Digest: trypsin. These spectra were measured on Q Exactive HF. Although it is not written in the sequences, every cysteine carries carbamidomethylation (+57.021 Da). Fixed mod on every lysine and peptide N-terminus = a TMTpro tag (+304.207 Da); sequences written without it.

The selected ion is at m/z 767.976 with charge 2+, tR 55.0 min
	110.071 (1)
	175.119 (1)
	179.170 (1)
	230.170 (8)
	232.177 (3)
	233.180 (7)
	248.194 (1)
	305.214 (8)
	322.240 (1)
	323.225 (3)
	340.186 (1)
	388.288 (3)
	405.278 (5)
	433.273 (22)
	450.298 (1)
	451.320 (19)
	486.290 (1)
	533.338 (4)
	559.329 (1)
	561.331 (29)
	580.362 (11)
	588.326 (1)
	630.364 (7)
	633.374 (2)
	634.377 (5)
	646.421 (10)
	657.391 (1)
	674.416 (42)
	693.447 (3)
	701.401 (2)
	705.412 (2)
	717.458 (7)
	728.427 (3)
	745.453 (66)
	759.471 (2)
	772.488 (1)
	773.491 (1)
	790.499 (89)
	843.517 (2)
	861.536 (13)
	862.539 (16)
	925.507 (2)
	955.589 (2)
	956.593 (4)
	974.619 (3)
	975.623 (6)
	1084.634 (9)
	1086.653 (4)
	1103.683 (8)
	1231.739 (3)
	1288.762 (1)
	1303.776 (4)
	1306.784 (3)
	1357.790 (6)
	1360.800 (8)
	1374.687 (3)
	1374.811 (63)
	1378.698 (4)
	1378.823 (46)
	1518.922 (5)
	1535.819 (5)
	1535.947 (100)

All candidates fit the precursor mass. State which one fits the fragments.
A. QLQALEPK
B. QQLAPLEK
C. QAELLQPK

B.

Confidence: almost certain
Peak assignments: 451.320 = y1, 580.362 = y2, 693.447 = y3, 790.499 = y4, 861.536 = y5, 974.619 = y6, 433.273 = b1, 561.331 = b2, 674.416 = b3, 745.453 = b4, 955.589 = b6, 1084.634 = b7, 772.488 = y4-H2O, 657.391 = b3-NH3, 728.427 = b4-NH3, 405.278 = a1, 533.338 = a2, 646.421 = a3, 717.458 = a4, 340.186 = internal-PLE, 305.214 = whole tag